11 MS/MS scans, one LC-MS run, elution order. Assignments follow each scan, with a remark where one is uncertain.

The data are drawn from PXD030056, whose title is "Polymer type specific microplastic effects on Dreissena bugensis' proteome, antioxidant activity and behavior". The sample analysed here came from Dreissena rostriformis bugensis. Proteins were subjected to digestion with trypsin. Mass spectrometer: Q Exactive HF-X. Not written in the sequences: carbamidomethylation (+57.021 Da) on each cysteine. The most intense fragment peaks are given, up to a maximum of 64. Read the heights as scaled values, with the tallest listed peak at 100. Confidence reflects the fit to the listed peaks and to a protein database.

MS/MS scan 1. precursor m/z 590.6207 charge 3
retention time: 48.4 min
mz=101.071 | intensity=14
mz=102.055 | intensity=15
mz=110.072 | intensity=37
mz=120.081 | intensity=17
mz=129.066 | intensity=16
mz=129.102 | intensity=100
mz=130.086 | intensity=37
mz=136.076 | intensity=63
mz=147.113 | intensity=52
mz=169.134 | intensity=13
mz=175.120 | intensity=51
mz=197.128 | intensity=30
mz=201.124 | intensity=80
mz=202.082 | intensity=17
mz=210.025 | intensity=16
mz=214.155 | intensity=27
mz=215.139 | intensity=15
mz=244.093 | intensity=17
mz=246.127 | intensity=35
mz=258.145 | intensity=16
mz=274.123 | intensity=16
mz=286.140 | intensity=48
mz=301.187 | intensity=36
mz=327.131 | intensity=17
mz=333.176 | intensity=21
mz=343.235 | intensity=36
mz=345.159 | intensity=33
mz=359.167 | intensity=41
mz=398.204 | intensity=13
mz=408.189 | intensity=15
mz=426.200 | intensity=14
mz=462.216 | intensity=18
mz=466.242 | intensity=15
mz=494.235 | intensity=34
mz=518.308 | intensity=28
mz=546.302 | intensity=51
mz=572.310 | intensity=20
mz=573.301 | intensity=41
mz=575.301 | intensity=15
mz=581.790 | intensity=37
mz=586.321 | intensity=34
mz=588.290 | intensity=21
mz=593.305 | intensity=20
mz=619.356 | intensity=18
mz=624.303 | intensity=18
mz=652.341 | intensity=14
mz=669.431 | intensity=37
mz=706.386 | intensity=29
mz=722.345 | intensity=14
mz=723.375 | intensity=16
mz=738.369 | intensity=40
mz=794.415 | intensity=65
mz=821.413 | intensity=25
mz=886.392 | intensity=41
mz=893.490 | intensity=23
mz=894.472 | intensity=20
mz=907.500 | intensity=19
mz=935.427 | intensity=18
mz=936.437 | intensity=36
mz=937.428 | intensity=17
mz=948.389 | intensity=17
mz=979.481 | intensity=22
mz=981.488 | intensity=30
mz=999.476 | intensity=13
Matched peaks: 101.071 = a1 | 129.102 = y1-H2O | 130.086 = y1-NH3 | 136.076 = imm Y | 147.113 = y1 | 214.155 = a2 | 426.200 = b4-NH3 | 518.308 = y5 | 619.356 = y6 | 652.341 = b6-H2O | 706.386 = y7 | 821.413 = y8 | 936.437 = y9
Call: QINSLNYDDSTSAGRK picked at isotope +1
Confidence in the match: 90%
Calculated monoisotopic mass: 1767.8388 Da
Protein: WASH complex subunit strumpellin (DPMN_091660, A0A9D4L0X5)
Measured neutral mass: 1768.840 Da (M+1 peak)
Order taken from the database: Q1-Y7, S12-R15

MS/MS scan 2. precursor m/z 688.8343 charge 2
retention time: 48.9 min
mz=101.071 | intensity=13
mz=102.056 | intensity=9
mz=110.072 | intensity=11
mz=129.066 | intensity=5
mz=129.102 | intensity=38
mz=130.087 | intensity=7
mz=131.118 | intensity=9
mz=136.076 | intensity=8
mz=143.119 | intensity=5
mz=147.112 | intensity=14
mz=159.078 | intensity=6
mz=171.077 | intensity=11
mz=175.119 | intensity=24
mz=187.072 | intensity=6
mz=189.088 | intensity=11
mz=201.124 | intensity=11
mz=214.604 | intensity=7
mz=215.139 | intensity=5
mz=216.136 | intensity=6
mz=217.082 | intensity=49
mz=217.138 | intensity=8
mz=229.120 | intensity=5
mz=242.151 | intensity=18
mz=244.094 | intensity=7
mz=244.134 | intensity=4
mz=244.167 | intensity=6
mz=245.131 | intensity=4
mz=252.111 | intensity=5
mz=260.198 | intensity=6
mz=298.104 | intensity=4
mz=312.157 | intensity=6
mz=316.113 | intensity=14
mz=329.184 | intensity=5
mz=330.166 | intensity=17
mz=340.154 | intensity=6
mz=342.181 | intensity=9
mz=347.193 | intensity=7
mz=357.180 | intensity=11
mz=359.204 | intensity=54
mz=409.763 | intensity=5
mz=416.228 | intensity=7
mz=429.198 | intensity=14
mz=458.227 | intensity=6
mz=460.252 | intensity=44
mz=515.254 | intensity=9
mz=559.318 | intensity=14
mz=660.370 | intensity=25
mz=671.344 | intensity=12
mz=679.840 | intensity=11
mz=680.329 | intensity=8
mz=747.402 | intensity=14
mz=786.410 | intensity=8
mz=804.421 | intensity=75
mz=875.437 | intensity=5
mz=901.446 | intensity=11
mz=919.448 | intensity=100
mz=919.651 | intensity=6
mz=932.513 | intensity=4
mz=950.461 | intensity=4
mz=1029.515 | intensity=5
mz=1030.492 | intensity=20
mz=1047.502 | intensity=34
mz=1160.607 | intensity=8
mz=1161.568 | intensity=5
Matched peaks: no ion series assigned
Call: no peptide assigned
Measured neutral mass: 1375.654 Da

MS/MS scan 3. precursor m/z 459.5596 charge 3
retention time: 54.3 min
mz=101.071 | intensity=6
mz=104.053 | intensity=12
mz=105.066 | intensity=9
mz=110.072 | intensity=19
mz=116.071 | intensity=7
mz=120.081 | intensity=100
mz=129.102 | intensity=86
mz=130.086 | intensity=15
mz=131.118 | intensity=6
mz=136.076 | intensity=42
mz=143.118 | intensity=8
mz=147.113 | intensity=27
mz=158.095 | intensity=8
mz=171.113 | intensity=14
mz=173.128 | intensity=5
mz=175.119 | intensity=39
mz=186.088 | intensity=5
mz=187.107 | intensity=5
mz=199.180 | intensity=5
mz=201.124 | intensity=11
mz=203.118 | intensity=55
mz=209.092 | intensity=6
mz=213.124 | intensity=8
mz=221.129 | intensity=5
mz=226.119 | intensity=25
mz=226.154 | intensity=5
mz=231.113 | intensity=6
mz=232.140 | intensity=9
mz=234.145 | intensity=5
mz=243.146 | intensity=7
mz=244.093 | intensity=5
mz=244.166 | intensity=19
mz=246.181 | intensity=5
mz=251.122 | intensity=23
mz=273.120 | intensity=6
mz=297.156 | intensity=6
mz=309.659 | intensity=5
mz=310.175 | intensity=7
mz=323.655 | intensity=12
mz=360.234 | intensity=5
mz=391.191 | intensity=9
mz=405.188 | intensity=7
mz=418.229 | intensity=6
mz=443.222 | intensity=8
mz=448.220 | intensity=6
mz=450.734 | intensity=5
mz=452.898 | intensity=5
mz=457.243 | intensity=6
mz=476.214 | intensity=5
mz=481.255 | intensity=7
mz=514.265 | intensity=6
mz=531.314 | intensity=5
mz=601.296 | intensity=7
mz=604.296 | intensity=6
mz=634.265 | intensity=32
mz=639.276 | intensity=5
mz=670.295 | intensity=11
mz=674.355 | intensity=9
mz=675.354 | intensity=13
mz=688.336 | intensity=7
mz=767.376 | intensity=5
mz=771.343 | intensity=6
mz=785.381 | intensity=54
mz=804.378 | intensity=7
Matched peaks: 104.053 = imm M | 120.081 = imm F | 129.102 = y1-H2O | 130.086 = y1-NH3 | 136.076 = imm Y | 147.113 = y1 | 251.122 = a2 | 310.175 = y2 | 457.243 = y3 | 476.214 = int. PSSGF | 514.265 = y4 | 601.296 = y5 | 639.276 = int. PSSGFY | 688.336 = y6 | 767.376 = y7-H2O | 785.381 = y7
Call: FMANKPSSGFYK
Confidence in the match: 99%
Calculated monoisotopic mass: 1375.6595 Da
Protein: Dolichyl-diphosphooligosaccharide--protein glycosyltransferase subunit 2 (DPMN_069810, A0A9D3YZQ2)
Measured neutral mass: 1375.657 Da
Order taken from the database: F1-K5

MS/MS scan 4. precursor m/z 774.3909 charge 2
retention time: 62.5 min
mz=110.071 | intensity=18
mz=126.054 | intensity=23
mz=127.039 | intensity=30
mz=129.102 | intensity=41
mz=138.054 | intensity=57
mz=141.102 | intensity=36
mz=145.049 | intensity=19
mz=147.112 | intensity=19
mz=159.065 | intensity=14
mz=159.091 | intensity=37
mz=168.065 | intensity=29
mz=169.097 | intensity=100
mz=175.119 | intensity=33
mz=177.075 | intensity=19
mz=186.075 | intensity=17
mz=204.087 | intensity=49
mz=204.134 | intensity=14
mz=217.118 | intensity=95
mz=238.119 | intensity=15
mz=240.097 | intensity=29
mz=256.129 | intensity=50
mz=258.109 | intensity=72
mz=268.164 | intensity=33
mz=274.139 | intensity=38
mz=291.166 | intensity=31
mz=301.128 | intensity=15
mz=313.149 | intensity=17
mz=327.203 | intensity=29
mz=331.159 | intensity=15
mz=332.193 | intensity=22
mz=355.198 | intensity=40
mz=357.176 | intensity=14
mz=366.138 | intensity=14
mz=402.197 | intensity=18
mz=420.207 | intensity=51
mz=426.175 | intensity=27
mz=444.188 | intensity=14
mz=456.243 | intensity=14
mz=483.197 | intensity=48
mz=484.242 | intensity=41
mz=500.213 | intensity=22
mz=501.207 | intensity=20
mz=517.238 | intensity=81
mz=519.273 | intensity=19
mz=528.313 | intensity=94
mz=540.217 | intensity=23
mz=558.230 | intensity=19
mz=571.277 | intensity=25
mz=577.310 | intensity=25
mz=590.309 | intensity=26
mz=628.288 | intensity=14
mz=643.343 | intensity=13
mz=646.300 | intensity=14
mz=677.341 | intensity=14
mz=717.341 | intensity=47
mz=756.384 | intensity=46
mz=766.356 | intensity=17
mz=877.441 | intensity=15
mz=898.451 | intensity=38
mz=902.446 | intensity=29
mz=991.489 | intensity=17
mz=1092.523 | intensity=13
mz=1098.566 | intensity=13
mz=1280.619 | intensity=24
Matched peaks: 129.102 = y1-H2O | 141.102 = a2 | 147.112 = y1 | 169.097 = b2 | 268.164 = b3 | 327.203 = a4 | 332.193 = y3 | 355.198 = b4 | 456.243 = b5 | 528.313 = y5 | 643.343 = y6 | 717.341 = y14-NH3^2 | 877.441 = y8 | 991.489 = y9 | 1092.523 = y10 | 1280.619 = y12
Call: PAVSTTNAYDPVGQK
Confidence in the match: 99%
Calculated monoisotopic mass: 1546.7627 Da
Protein: Mucin-like protein (DPMN_193919, A0A9D3Y1T6)
Measured neutral mass: 1546.767 Da
Order taken from the database: P1-A2, A8-Y9, P11-V12, G13-Q14

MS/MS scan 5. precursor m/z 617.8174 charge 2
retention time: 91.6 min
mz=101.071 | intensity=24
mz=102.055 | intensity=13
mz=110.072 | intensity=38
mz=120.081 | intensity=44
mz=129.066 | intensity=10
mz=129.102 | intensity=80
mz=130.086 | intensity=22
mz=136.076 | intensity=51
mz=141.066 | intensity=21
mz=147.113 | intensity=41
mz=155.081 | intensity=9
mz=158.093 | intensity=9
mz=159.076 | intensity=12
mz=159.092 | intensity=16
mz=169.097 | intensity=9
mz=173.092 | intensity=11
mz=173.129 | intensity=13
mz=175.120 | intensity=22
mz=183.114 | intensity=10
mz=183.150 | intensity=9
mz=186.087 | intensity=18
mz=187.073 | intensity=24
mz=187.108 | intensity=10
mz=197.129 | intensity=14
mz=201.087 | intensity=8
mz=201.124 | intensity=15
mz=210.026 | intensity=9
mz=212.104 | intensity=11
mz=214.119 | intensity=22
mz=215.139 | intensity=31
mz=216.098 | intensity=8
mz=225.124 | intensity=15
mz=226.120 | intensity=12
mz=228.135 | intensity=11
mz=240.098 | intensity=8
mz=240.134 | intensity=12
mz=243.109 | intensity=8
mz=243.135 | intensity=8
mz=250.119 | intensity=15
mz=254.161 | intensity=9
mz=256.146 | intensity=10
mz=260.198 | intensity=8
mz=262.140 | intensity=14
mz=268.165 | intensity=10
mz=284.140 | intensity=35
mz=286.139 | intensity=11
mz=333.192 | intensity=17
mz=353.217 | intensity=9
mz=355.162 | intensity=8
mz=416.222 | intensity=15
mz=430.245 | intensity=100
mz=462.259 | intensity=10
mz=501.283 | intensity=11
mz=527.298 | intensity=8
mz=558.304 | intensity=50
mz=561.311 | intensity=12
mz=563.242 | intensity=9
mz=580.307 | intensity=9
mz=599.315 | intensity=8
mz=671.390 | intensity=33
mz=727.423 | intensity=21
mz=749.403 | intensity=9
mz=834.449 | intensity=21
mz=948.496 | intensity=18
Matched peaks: 129.102 = y1-H2O | 130.086 = y1-NH3 | 136.076 = imm Y | 147.113 = y1 | 159.076 = a2 | 159.092 = imm W | 187.073 = b2 | 226.120 = int. GAP | 286.139 = b3 | 333.192 = y2 | 430.245 = y3 | 501.283 = y4 | 558.304 = y5 | 563.242 = b5 | 671.390 = y6 | 834.449 = y7 | 948.496 = y8
Call: ADVNYIGAPWK picked at isotope +1
Confidence in the match: 99%
Calculated monoisotopic mass: 1232.6190 Da
Measured neutral mass: 1233.620 Da (M+1 peak)
Order taken from the database: A1-D2

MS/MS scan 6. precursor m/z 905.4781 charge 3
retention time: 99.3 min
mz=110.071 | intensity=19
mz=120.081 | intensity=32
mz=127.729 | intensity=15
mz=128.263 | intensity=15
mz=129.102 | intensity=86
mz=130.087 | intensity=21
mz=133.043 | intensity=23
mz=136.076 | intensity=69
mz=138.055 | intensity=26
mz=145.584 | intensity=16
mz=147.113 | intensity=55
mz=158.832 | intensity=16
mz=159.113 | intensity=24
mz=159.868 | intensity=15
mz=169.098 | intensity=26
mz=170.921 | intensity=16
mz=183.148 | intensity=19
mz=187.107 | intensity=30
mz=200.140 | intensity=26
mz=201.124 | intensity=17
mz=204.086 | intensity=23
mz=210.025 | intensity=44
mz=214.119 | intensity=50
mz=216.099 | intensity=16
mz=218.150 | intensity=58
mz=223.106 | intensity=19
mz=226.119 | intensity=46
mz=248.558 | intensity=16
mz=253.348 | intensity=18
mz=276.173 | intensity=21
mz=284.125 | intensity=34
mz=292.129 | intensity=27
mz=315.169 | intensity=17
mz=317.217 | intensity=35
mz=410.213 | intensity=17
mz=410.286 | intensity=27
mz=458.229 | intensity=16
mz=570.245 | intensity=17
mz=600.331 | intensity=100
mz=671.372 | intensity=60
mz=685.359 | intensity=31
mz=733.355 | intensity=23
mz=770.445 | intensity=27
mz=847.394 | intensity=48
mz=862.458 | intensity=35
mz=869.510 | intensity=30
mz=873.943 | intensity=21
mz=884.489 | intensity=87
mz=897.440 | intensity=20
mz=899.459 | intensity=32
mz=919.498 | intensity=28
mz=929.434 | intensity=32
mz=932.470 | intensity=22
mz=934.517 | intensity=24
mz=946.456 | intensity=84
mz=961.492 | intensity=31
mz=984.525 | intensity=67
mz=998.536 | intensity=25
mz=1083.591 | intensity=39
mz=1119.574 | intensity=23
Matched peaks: 120.081 = imm F | 129.102 = y1-H2O | 130.087 = y1-NH3 | 147.113 = y1 | 159.113 = y3^2 | 169.098 = int. AP | 200.140 = y2-H2O | 201.124 = y2-NH3 | 214.119 = b2 | 216.099 = int. QS | 218.150 = y2 | 226.119 = int. PQ | 284.125 = int. PAD | 317.217 = y3 | 600.331 = y6 | 671.372 = y7 | 770.445 = y8 | 847.394 = b7 | 869.510 = y9 | 884.489 = y17^2 | 899.459 = prec-NH3^3 | 929.434 = b8-NH3 | 946.456 = b8 | 984.525 = y10 | 998.536 = y19^2 | 1083.591 = y11
Call: VNFDNKEVPQSPFKVDVVAPADVAK picked at isotope +1
Confidence in the match: 99%
Calculated monoisotopic mass: 2712.4123 Da
Protein: Uncharacterized protein (DPMN_118122, A0A9D4JN80)
Measured neutral mass: 2713.412 Da (M+1 peak)
Order taken from the database: V1-N2, F3-K6, P9-K14, P20-D22

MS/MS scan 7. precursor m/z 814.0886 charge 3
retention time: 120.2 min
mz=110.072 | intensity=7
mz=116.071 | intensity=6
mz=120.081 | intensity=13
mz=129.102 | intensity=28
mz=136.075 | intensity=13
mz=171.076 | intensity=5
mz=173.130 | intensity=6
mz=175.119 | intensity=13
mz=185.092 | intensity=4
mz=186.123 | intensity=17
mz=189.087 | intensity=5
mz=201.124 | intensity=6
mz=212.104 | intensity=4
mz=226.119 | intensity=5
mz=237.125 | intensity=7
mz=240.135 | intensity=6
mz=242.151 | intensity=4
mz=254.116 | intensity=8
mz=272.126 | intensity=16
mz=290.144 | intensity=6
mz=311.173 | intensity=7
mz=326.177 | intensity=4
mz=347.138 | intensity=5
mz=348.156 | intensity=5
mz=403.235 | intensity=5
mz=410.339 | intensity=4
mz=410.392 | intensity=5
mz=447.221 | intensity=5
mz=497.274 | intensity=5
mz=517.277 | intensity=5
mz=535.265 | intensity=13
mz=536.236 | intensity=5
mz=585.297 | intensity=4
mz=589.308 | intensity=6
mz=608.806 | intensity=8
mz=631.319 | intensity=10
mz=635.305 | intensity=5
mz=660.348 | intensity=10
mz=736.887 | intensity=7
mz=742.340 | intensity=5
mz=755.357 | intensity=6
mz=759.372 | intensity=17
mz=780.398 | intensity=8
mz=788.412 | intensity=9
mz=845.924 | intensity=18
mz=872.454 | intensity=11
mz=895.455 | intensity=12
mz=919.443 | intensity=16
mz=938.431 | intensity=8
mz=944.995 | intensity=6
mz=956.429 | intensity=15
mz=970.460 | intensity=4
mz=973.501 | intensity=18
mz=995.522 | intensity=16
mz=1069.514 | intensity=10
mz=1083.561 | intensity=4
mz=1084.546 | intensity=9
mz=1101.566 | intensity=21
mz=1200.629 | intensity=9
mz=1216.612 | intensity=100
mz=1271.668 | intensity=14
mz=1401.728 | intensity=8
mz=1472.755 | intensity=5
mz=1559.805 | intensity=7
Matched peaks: 175.119 = y1 | 240.135 = b3 | 290.144 = y2 | 311.173 = b4 | 403.235 = y3 | 497.274 = b6 | 517.277 = y4 | 631.319 = y5 | 742.340 = y6-NH3 | 755.357 = b8 | 759.372 = y6 | 872.454 = y7 | 938.431 = b10-H2O | 956.429 = b10 | 973.501 = y8 | 1069.514 = b11 | 1083.561 = y9-H2O | 1084.546 = y9-NH3 | 1101.566 = y9 | 1200.629 = y10 | 1271.668 = y11
Call: PAAASVEESNLVAVQTLQNNLDR picked at isotope +1
Confidence in the match: 99%
Calculated monoisotopic mass: 2438.2401 Da
Protein: MAGUK p55 subfamily member 6 (DPMN_188055, A0A9D4DQ46)
Measured neutral mass: 2439.244 Da (M+1 peak)
Order taken from the database: P1-A3, S5-V6, S9-N10

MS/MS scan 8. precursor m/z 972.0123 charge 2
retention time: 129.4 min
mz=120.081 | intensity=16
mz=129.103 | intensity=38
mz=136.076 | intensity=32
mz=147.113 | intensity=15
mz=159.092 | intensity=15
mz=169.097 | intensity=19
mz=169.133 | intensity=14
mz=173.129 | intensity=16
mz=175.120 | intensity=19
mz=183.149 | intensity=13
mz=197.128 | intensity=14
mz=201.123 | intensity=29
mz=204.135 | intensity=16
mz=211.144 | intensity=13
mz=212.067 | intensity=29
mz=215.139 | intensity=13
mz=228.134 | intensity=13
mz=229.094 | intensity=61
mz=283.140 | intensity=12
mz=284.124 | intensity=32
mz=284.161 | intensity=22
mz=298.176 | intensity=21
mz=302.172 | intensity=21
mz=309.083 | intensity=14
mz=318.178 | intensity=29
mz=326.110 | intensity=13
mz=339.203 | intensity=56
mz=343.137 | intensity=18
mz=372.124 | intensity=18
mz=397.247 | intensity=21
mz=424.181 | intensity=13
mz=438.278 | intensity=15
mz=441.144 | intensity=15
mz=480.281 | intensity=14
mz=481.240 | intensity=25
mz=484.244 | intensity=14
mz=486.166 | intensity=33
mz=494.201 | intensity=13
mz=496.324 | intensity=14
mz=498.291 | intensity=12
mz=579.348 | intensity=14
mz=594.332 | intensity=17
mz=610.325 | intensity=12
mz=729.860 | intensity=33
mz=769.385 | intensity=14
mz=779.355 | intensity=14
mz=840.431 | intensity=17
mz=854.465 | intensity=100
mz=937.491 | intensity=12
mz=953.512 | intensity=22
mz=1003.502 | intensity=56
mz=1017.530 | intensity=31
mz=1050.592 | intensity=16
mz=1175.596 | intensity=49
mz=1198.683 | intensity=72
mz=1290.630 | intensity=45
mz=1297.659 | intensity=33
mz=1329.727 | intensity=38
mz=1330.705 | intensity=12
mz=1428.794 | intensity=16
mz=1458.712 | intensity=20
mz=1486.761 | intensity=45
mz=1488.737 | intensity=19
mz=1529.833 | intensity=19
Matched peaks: 120.081 = imm F | 129.103 = y1-H2O | 136.076 = imm Y | 147.113 = y1 | 204.135 = y2 | 318.178 = y3 | 481.240 = y4 | 594.332 = y5 | 779.355 = b7 | 937.491 = y8 | 1050.592 = y9 | 1330.705 = b12-H2O
Call: SATFDKELLTEILYNGK picked at isotope +1
Confidence in the match: 85%
Calculated monoisotopic mass: 1941.0095 Da
Protein: Acyl-coenzyme A oxidase (DPMN_183113, A0A9D4DHL7)
Measured neutral mass: 1942.010 Da (M+1 peak)
Order taken from the database: S1-E7, T10-I12

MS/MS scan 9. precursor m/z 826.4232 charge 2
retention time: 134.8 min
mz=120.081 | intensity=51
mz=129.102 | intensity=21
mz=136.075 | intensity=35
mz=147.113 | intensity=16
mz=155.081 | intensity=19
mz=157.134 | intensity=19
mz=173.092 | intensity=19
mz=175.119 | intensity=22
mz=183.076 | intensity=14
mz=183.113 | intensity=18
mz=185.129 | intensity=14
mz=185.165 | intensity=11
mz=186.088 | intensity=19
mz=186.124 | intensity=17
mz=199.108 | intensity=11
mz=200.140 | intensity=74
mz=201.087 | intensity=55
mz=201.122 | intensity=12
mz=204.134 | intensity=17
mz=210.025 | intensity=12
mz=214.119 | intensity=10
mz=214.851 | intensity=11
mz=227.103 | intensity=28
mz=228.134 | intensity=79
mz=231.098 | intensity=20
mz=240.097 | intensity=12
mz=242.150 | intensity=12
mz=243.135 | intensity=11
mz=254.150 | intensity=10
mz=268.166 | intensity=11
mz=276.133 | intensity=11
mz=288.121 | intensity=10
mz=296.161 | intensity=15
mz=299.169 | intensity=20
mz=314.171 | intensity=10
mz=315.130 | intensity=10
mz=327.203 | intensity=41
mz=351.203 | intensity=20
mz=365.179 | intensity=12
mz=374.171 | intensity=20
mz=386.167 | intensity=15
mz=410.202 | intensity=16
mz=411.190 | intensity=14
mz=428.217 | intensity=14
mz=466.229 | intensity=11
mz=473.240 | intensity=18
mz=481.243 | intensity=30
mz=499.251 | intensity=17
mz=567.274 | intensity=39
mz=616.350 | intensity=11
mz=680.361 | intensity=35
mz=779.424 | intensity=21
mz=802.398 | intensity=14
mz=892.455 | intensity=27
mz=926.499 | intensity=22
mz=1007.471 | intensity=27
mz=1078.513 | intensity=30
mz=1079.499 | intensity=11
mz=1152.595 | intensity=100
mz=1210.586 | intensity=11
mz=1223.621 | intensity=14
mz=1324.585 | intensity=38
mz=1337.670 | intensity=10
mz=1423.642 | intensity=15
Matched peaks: 120.081 = imm F | 129.102 = y1-H2O | 147.113 = y1 | 173.092 = a2 | 183.076 = b2-H2O | 186.124 = y2-H2O | 201.087 = b2 | 204.134 = y2 | 296.161 = b3-H2O | 299.169 = int. ALN | 314.171 = b3 | 351.203 = y3 | 374.171 = int. PEF | 410.202 = b4-H2O | 411.190 = b4-NH3 | 428.217 = b4 | 466.229 = y4 | 473.240 = int. PEFV | 481.243 = b5-H2O | 499.251 = b5 | 567.274 = y5 | 680.361 = y6 | 779.424 = y7 | 926.499 = y8 | 1152.595 = y10 | 1223.621 = y11 | 1337.670 = y12
Call: EALNAPEFVLTDFGK picked at isotope +1
Confidence in the match: 99%
Calculated monoisotopic mass: 1649.8301 Da
Protein: E1 ubiquitin-activating enzyme (DPMN_121144, A0A9D4JP70)
Measured neutral mass: 1650.832 Da (M+1 peak)
Order taken from the database: E1-A2, P6-E7

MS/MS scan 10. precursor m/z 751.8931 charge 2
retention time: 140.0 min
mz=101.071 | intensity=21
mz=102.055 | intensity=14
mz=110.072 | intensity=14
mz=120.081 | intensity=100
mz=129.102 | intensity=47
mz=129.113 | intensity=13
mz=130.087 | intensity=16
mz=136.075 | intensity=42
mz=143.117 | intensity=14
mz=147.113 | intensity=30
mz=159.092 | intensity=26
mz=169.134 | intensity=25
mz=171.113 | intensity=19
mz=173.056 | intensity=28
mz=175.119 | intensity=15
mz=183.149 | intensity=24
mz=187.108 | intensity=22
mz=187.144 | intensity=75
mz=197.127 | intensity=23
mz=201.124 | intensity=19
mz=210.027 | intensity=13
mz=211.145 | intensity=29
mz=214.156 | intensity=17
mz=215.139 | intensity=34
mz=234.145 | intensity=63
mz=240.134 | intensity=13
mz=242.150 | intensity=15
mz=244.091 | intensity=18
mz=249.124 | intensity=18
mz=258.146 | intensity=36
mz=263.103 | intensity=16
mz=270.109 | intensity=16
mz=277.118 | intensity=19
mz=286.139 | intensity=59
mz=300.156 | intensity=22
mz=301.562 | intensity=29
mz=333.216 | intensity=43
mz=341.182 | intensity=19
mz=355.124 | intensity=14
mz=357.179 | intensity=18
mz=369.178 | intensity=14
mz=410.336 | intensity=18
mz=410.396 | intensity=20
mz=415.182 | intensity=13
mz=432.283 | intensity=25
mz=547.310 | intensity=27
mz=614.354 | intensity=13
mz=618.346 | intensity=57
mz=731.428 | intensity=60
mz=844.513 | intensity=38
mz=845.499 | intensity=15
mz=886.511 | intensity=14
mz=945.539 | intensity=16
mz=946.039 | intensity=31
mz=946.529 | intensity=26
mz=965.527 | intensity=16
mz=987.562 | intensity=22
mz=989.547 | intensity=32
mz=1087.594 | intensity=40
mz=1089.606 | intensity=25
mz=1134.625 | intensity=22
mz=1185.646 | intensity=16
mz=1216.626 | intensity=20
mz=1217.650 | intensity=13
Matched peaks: 101.071 = imm Q | 102.055 = imm E | 129.102 = y1-H2O | 130.087 = y1-NH3 | 147.113 = y1 | 173.056 = b2 | 234.145 = y2 | 258.146 = a3 | 286.139 = b3 | 300.156 = int. GLE | 333.216 = y3 | 357.179 = int. DQL | 415.182 = b4 | 432.283 = y4 | 547.310 = y5 | 618.346 = y6 | 731.428 = y7 | 844.513 = y8 | 1087.594 = y10 | 1216.626 = y11
Call: DGLEDQLLADVVSK picked at isotope +1
Confidence in the match: 99%
Calculated monoisotopic mass: 1500.7672 Da
Protein: AAA+ ATPase domain-containing protein (DPMN_000577, A0A9D4MFM2)
Measured neutral mass: 1501.772 Da (M+1 peak)
Order taken from the database: D1-G2, D5-Q6

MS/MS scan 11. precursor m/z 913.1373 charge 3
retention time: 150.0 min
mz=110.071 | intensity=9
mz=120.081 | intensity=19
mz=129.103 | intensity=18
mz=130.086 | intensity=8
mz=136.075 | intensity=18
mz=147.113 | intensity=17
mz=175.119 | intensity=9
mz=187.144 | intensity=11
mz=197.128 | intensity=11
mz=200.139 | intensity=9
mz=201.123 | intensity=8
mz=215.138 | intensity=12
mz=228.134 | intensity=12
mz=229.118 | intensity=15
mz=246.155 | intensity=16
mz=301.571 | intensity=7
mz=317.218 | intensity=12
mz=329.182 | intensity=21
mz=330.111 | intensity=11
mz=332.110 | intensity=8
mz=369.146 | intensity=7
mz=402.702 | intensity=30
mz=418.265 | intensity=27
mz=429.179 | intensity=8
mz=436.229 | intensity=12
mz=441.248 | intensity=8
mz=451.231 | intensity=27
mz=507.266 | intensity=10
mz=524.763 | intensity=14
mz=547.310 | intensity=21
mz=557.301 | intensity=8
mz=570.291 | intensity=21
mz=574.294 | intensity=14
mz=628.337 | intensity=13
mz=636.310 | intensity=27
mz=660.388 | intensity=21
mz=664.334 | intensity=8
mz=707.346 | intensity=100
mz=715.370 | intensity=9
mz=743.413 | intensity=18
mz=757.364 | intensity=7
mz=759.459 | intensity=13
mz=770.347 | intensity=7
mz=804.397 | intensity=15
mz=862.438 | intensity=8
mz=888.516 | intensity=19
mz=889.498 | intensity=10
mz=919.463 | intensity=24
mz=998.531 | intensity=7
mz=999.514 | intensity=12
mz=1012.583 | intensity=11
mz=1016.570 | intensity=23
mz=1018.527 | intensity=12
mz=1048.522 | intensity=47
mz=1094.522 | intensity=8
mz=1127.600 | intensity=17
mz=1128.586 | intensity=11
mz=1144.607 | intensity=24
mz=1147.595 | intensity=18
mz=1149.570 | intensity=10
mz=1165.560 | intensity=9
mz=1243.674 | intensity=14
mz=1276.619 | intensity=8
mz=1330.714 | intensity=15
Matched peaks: 110.071 = imm H | 120.081 = imm F | 129.103 = y1-H2O | 130.086 = y1-NH3 | 147.113 = y1 | 200.139 = int. VQ-CO | 201.123 = y4-NH3^2 | 228.134 = int. VQ | 229.118 = int. VE | 317.218 = y3 | 402.702 = b8^2 | 418.265 = y4 | 436.229 = b4 | 441.248 = int. PPFV | 451.231 = b9^2 | 507.266 = b5 | 524.763 = b10^2 | 547.310 = y5 | 570.291 = int. PPFVE | 574.294 = b11^2 | 636.310 = b6 | 660.388 = y6 | 707.346 = b7 | 759.459 = y7 | 804.397 = b8 | 888.516 = y8 | 1016.570 = y9 | 1048.522 = b10 | 1127.600 = y10-NH3 | 1144.607 = y10 | 1147.595 = b11 | 1243.674 = y11 | 1276.619 = b12 | 1330.714 = y12
Call: [+43.0058]-AAIHAEAPPFVEMSVQQEVLETGIK
Confidence in the match: 85%
Calculated monoisotopic mass: 2736.3793 Da
Protein: ATP synthase subunit beta (DPMN_063231, A0A9D4HJY7)
Measured neutral mass: 2736.390 Da
Order taken from the database: A1-H4, G23-I24